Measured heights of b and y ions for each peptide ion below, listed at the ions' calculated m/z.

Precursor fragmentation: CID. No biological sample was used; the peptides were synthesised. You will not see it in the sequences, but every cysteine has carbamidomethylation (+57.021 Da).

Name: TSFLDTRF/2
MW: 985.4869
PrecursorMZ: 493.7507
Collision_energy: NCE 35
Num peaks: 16
166.086 19 y1
189.087 28 b2
322.187 6 y2
336.155 25 b3
399.711 68 y6^2
411.211 33 b7^2
423.235 32 y3
443.227 5 y7^2
449.239 31 b4
538.262 93 y4
564.266 15 b5
651.346 74 y5
665.314 2 b6
798.414 100 y6
821.415 34 b7
885.446 4 y7

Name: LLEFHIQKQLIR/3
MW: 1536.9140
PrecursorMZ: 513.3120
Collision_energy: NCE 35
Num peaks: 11
227.175 7 b2
356.218 1 b3
401.287 2 y3
449.795 2 y7^2
518.325 1 y8^2
529.346 3 y4
591.859 9 y9^2
656.380 100 y10^2
657.441 13 y5
712.922 23 y11^2
785.499 1 y6

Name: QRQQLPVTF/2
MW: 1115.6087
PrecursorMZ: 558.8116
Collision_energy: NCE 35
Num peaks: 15
166.086 3 y1
267.134 34 y2
285.167 2 b2
327.688 2 b5^2
376.214 3 b6^2
413.226 1 b3
425.748 8 b7^2
463.255 100 y4
476.272 54 b8^2
541.284 31 b4
576.339 5 y5
654.368 88 b5
832.456 2 y7
850.489 37 b7
951.537 3 b8

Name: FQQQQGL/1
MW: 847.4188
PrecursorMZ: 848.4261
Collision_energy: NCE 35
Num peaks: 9
276.134 6 b2
317.182 4 y3
404.193 19 b3
445.241 14 y4
532.251 43 b4
573.299 33 y5
660.310 100 b5
701.358 3 y6
717.331 36 b6

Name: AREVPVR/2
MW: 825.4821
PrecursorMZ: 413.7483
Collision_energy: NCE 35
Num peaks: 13
175.119 64 y1
228.146 15 b2
274.187 2 y2
277.158 20 b5^2
326.692 2 b6^2
357.188 21 b3
371.240 53 y3
378.230 12 y6^2
456.257 40 b4
470.309 40 y4
553.309 4 b5
599.351 61 y5
652.378 100 b6

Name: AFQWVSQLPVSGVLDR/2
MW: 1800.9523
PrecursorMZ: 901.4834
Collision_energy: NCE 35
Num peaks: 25
347.171 3 b3
403.230 5 y3
502.298 1 y4
533.251 6 b4
559.320 6 y5
632.319 19 b5
646.352 15 y6
719.351 4 b6
728.401 2 y13^2
745.420 2 y7
792.431 7 y14^2
842.473 100 y8
847.410 14 b7
955.557 37 y9
960.494 55 b8
1083.616 10 y10
1156.615 8 b10
1170.648 52 y11
1243.647 4 b11
1269.716 10 y12
1300.668 1 b12
1399.737 7 b13
1455.795 6 y13
1512.821 2 b14
1627.848 2 b15

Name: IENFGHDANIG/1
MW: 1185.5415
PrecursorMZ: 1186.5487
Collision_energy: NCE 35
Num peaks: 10
626.289 4 y6
683.311 5 y7
698.326 9 b6
813.353 19 b7
830.379 5 y8
884.390 21 b8
944.422 11 y9
998.433 41 b9
1073.465 1 y10
1111.517 100 b10

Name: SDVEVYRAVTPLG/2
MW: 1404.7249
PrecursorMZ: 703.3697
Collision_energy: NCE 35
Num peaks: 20
286.176 35 y3
387.224 57 y4
431.177 1 b4
486.292 1 y5
530.246 4 b5
557.329 3 y6
560.785 3 b10^2
602.340 3 y11^2
609.312 5 b11^2
659.854 3 y12^2
665.854 22 b12^2
693.309 4 b6
713.430 4 y7
849.410 5 b7
876.494 8 y8
920.447 2 b8
975.562 3 y9
1019.516 100 b9
1104.605 2 y10
1120.563 85 b10

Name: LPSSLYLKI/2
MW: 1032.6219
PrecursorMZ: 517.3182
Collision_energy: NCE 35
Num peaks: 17
211.144 8 b2
260.197 9 y2
298.176 1 b3
373.281 5 y3
385.208 2 b4
412.250 2 y7^2
451.771 26 b8^2
460.776 100 y8^2
498.292 4 b5
536.344 7 y4
649.428 3 y5
661.356 8 b6
736.460 5 y6
774.440 21 b7
823.492 23 y7
902.535 11 b8
920.545 13 y8

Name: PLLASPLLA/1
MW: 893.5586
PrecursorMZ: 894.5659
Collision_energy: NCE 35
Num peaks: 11
324.228 12 b3
395.265 11 b4
413.276 29 y4
482.297 35 b5
500.308 27 y5
571.345 2 y6
579.350 3 b6
684.429 6 y7
692.434 25 b7
797.513 3 y8
805.518 100 b8

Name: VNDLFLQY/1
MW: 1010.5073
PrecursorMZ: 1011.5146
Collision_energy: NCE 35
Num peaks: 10
310.140 2 y2
329.146 4 b3
423.224 5 y3
442.230 6 b4
570.292 13 y4
589.298 26 b5
683.376 9 y5
702.382 49 b6
798.403 3 y6
830.441 100 b7

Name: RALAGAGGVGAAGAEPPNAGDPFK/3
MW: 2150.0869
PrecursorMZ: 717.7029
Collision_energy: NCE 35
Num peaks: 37
391.234 8 y3
405.733 2 b10^2
441.251 4 b11^2
471.738 42 y9^2
476.770 9 b12^2
505.281 9 b13^2
506.261 3 y4
536.259 1 y10^2
540.799 20 b14^2
563.282 3 y5
597.347 3 b7
600.288 4 y12^2
605.320 100 b15^2
634.320 1 y6
635.807 4 y13^2
653.847 1 b16^2
654.368 4 b8
671.325 2 y14^2
699.836 4 y15^2
702.373 1 b17^2
753.437 4 b9
759.395 2 b18^2
794.913 3 b19^2
810.458 2 b10
823.424 3 b20^2
845.415 3 y8
870.421 1 y20^2
881.495 18 b11
942.468 68 y9
952.532 5 b12
1002.998 5 b23^2
1009.554 2 b13
1071.510 8 y10
1080.591 2 b14
1142.548 2 y11
1199.569 5 y12
1209.633 13 b15

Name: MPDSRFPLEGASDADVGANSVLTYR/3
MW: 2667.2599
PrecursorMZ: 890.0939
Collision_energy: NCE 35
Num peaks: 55
338.182 5 y2
344.127 2 b3
416.195 4 b7^2
439.230 13 y3
537.258 3 b9^2
540.296 4 y10^2
552.314 24 y4
565.769 2 b10^2
587.261 5 b5
597.809 3 y11^2
601.287 6 b11^2
633.328 2 y12^2
644.803 4 b12^2
651.382 12 y5
690.841 3 y13^2
702.317 16 b13^2
734.329 11 b6
737.835 10 b14^2
738.414 24 y6
795.349 60 b15^2
798.387 6 y16^2
831.382 34 b7
844.883 78 b16^2
852.457 29 y7
862.908 15 y17^2
873.394 22 b17^2
908.912 9 b18^2
919.450 2 y18^2
923.495 20 y8
944.466 6 b8
965.934 16 b19^2
967.976 3 y19^2
980.516 100 y9
1009.450 13 b20^2
1041.510 8 y20^2
1058.984 9 b21^2
1073.508 9 b9
1079.584 23 y10
1115.526 27 b22^2
1119.561 4 y21^2
1130.530 3 b10
1163.077 25 y22^2
1166.050 6 b23^2
1194.611 16 y11
1201.567 7 b11
1220.591 5 y23^2
1247.581 12 b24^2
1265.648 7 y12
1269.117 5 y24^2
1288.599 2 b12
1380.675 4 y13
1403.626 3 b13
1467.707 3 y14
1474.663 2 b14
1589.690 3 b15